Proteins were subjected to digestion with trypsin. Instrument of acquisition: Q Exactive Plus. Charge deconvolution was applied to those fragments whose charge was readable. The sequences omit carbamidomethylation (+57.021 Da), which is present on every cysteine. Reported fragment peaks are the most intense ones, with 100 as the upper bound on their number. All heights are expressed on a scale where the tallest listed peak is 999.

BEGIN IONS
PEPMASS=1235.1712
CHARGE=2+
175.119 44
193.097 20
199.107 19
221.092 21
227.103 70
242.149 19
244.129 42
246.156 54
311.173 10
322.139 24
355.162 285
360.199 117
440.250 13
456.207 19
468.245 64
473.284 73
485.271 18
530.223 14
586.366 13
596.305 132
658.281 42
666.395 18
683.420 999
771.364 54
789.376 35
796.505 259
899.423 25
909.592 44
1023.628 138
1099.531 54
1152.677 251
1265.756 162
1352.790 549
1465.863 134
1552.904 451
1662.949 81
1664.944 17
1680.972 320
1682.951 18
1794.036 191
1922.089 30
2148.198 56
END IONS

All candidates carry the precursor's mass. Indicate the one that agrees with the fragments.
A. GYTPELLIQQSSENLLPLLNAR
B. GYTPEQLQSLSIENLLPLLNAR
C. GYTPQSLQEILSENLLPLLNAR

Option B: GYTPEQLQSLSIENLLPLLNAR. The matched b and y ions number 14 for A, 21 for B and 15 for C.

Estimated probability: 99%
Explained peaks:
175.119,y1
246.156,y2
360.199,y3
473.284,y4
586.366,y5
683.420,y6
796.505,y7
909.592,y8
1023.628,y9
1152.677,y10
1265.756,y11
1352.790,y12
1465.863,y13
1552.904,y14
1680.972,y15
1794.036,y16
1922.089,y17
2148.198,y19
221.092,b2
322.139,b3
789.376,b7
666.395,y6-NH3
1662.949,y15-H2O
530.223,b5-H2O
658.281,b6-H2O
771.364,b7-H2O
899.423,b8-H2O
1099.531,b10-H2O
193.097,a2
199.107,internal TP
227.103,internal PE
242.149,internal QL
355.162,internal PEQ
456.207,internal TPEQ
468.245,internal PEQL
596.305,internal PEQLQ